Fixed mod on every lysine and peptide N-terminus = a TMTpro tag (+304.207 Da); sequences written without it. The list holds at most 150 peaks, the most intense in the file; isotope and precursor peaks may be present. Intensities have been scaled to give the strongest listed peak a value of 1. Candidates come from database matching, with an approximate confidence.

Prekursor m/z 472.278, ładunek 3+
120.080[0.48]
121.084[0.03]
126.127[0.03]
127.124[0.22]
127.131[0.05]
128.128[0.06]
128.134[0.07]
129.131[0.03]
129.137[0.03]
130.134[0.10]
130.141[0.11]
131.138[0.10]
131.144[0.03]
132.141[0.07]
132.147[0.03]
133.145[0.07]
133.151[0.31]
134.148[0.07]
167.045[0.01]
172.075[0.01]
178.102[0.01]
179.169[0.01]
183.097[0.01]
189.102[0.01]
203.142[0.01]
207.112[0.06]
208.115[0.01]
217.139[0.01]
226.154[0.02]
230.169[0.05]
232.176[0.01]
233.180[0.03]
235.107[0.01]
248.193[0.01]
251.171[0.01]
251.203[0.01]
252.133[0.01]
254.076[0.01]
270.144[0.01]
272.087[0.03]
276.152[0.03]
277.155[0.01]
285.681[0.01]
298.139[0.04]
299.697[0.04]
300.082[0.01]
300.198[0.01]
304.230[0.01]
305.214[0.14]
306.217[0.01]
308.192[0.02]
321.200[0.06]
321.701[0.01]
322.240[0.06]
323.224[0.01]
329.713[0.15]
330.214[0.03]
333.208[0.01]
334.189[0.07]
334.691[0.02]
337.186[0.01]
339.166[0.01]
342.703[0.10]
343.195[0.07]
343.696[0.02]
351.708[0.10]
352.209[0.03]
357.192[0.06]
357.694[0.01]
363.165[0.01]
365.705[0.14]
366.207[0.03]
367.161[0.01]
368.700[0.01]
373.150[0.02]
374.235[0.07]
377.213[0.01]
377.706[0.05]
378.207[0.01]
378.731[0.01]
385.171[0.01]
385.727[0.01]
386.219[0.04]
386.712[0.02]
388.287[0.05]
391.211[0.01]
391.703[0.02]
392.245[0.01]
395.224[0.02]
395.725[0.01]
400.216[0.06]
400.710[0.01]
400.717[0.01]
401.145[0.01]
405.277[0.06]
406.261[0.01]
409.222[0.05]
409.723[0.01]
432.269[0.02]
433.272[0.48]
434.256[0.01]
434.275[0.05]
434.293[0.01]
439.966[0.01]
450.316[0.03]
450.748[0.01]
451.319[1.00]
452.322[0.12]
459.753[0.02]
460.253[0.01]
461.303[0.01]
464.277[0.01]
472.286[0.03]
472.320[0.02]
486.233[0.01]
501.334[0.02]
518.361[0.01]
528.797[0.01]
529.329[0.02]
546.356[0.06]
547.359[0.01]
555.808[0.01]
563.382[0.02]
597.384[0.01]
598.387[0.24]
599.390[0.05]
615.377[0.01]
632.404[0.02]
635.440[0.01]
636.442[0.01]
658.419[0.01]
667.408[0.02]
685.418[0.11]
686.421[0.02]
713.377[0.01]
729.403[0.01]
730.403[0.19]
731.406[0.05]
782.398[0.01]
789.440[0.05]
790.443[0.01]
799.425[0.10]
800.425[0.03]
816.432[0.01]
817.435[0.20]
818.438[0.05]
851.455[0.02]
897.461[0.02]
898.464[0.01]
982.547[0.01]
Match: QLS[Dehydrated]DSFK (prob. 90%)
Chemical formula: C52[13C]14H105N11[15N]4O18; Monoisotopic mass: 1413.8113 Da; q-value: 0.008; Precursor neutral mass: 1413.812 Da; Residues whose order the peaks leave open: none
Ions assigned: 451.319 (y1) | 433.272 (b1) | 120.080 (Imm-F) | 133.151 (reporter) | 598.387 (y2) | 127.124 (reporter) | 817.435 (b5) | 730.403 (b4) | 305.214 (cleaved tag) | 452.322 (y1 13C) | 130.141 (reporter) | 685.418 (y3) | 799.425 (b5-H2O) | 130.134 (reporter) | 131.138 (reporter) | 128.134 (reporter) | 132.141 (reporter) | 133.145 (reporter) | 134.148 (reporter) | 405.277 (a1) | 546.356 (b2) | 128.128 (reporter) | 207.112 (internal SF-CO) | 818.438 (b5 13C) | 731.406 (b4 13C) | 599.390 (y2 13C) | 434.275 (b1 13C) | 127.131 (reporter) | 789.440 (a5) | 298.139 (internal LS[Dehydrated]D) | 299.697 (y2++) | 272.087 (internal S[Dehydrated]DS) | 132.147 (reporter) | 121.084 (Imm-F 13C) | 800.425 (b5-H2O 13C) | 126.127 (reporter) | 131.144 (reporter) | 129.137 (reporter) | 129.131 (reporter) | 529.329 (b2-NH3) | 686.421 (y3 13C) | 851.455 (y5-H2O) | 667.408 (y3-H2O) | 518.361 (a2) | 713.377 (b4-NH3) | 254.076 (internal S[Dehydrated]DS-H2O) | 385.171 (internal LS[Dehydrated]DS) | 790.443 (a5 13C) | 547.359 (b2 13C) | 615.377 (b3) | 306.217 (cleaved tag 13C) | 300.198 (y2++ 13C) | 982.547 (y6) | 434.293 (y1-NH3) | 208.115 (internal SF-CO 13C) | 235.107 (internal SF)

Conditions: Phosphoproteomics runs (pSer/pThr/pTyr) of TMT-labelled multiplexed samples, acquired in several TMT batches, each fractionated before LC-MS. Experimental condition: fraction: 1. The digest was prepared with trypsin. Fragmentation was done with HCD.